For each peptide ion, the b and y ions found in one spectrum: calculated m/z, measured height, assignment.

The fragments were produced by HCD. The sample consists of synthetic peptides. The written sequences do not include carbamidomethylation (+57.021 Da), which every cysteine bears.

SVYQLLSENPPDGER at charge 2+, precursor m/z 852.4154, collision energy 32
175.119	9	y1
187.108	12	b2
304.162	1	y2
350.171	10	b3
361.183	50	y3
476.210	10	y4
478.230	16	b4
573.263	13	y5
591.314	18	b5
670.315	100	y6
704.398	4	b6
784.358	39	y7
791.430	1	b7
913.401	22	y8
1000.433	90	y9
1113.517	69	y10
1226.601	35	y11
1354.660	8	y12
1517.723	4	y13

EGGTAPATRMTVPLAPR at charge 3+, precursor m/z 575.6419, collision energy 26
277.176	19	y5(2+)
343.209	1	y3
456.293	2	y4
553.346	30	y5
571.329	2	y10(2+)
606.848	4	y11(2+)
652.414	2	y6
655.374	100	y12(2+)
690.893	17	y13(2+)
741.417	3	y14(2+)
753.462	1	y7
769.927	7	y15(2+)
798.438	4	y16(2+)

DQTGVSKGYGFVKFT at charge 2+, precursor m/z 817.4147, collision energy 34
120.066	2	y1
244.093	100	b2
267.134	31	y2
345.140	20	b3
395.229	54	y3
402.162	30	b4
494.297	4	y4
501.230	18	b5
567.303	2	y10(2+)
588.262	7	b6
645.348	1	y12(2+)
695.872	3	y13(2+)
698.387	7	y6
716.357	3	b7
757.886	16	b14(2+)
773.379	7	b8
861.451	3	y7
918.472	8	y8
936.442	7	b9
993.464	8	b10
1046.567	5	y9
1133.599	11	y10
1140.532	10	b11
1232.667	2	y11
1239.600	13	b12
1289.689	6	y12
1390.737	3	y13

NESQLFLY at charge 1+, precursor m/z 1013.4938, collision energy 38
182.081	3	y1
244.093	100	b2
295.165	4	y2
331.125	22	b3
459.183	11	b4
572.267	13	b5

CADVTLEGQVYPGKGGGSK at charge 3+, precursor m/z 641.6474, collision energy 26
147.113	1	y1
232.075	33	b2
344.193	14	y8(2+)
347.102	47	b3
405.209	5	y5
425.725	14	y9(2+)
446.170	16	b4
475.259	2	y10(2+)
547.218	6	b5
567.799	18	y12(2+)
632.320	29	y13(2+)
660.302	5	b6
687.378	60	y8
688.862	33	y14(2+)
739.386	97	y15(2+)
788.920	26	y16(2+)
846.434	100	y17(2+)
850.442	33	y9
881.952	15	y18(2+)
949.510	14	y10
974.425	10	b9
1073.493	8	b10
1077.569	2	y11
1134.590	7	y12
1263.633	4	y13

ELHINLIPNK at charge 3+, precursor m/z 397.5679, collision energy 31
147.113	25	y1
179.608	7	y3(2+)
261.156	41	y2
358.208	100	y3
380.193	22	b3
493.277	11	b4
607.320	37	b5
720.404	28	b6

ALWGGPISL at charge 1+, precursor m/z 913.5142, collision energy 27
185.128	1	b2
219.134	5	y2
332.218	1	y3
371.208	4	b3
428.229	12	b4
429.271	100	y4
485.251	26	b5
486.292	47	y5
543.314	40	y6
582.303	21	b6
695.388	64	b7
729.393	77	y7
782.420	41	b8
842.477	3	y8

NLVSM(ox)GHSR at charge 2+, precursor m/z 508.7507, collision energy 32
175.119	9	y1
228.134	68	b2
262.151	4	y2
327.203	26	b3
345.653	19	y6(2+)
395.187	21	y7(2+)
414.235	2	b4
451.729	11	y8(2+)
456.231	17	y4
603.267	11	y5
690.299	100	y6
789.367	85	y7

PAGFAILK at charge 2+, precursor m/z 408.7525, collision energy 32
147.113	58	y1
169.097	31	b2
226.119	31	b3
260.197	63	y2
373.187	29	b4
373.281	23	y3
444.224	100	b5
444.318	12	y4
557.308	26	b6
591.386	7	y5
648.408	65	y6
719.445	87	y7

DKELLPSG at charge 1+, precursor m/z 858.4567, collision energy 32
244.129	21	b2
260.124	48	y3
373.172	34	b3
373.208	10	y4
486.256	96	b4
599.340	100	b5
696.393	6	b6

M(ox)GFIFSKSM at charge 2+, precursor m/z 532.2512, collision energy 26
150.058	22	y1
205.064	43	b2
237.090	31	y2
300.147	3	y5(2+)
352.133	100	b3
356.689	3	y6(2+)
365.185	18	y3
414.210	3	b7(2+)
452.217	36	y4
457.726	11	b8(2+)
465.217	21	b4
599.286	95	y5
612.285	12	b5
699.317	4	b6
712.370	86	y6
827.412	10	b7
859.438	19	y7
914.444	12	b8
916.460	16	y8

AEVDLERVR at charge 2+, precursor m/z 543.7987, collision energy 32
175.119	28	y1
201.087	50	b2
336.711	100	y5(2+)
430.288	10	y3
443.759	95	y7(2+)
508.280	12	y8(2+)
787.442	14	y6
813.410	15	b7
886.510	9	y7
912.479	10	b8

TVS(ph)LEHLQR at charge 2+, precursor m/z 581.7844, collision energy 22
175.119	16	y1
201.123	21	b2
303.178	14	y2
368.122	9	b3
398.227	5	y6(2+)
416.262	15	y3
481.726	100	y7(2+)
531.261	6	y8(2+)
553.320	32	y4
610.248	5	b5
682.363	25	y5
747.307	7	b6
795.447	16	y6
860.391	5	b7
962.445	33	y7
988.450	8	b8